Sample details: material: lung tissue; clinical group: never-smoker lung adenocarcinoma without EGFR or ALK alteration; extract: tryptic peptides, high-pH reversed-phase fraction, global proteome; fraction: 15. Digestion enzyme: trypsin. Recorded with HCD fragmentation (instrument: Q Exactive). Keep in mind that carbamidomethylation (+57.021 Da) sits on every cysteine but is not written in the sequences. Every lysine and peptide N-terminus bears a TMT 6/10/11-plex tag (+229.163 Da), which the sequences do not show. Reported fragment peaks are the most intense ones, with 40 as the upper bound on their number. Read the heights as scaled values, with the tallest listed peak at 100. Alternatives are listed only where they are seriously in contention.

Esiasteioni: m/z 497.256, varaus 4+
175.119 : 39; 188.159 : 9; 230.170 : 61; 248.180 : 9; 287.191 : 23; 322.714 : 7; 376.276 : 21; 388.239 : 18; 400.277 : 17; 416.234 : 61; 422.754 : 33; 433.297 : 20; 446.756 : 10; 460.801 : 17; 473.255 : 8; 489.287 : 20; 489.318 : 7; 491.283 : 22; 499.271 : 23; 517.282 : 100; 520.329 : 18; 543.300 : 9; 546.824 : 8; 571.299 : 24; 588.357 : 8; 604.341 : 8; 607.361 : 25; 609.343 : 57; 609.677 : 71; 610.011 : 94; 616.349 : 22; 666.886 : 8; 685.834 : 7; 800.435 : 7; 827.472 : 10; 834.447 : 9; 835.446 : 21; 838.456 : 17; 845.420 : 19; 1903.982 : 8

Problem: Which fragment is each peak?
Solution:
m/z 175.12: y1
m/z 230.17: cleaved tag
m/z 287.19: b1
m/z 322.71: y5++
m/z 388.24: a2
m/z 416.23: b2
m/z 422.75: y7++
m/z 489.29: a3
m/z 491.28: y8++
m/z 499.27: b3-H2O
m/z 517.28: b3
m/z 571.30: y9++
m/z 588.36: a4
m/z 616.35: b4
m/z 685.83: y11++
m/z 827.47: y7-NH3
m/z 845.42: b6

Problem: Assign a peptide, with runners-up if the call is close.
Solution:
1) GETVNDCHAEIISRR, 99%

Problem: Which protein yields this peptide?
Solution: Double-stranded RNA-specific adenosine deaminase (ADAR, P55265), residues 903 to 917.

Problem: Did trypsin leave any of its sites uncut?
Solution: The count is 1, after R14.

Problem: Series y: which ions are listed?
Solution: y1, y5, y7, y8, y9 and y11.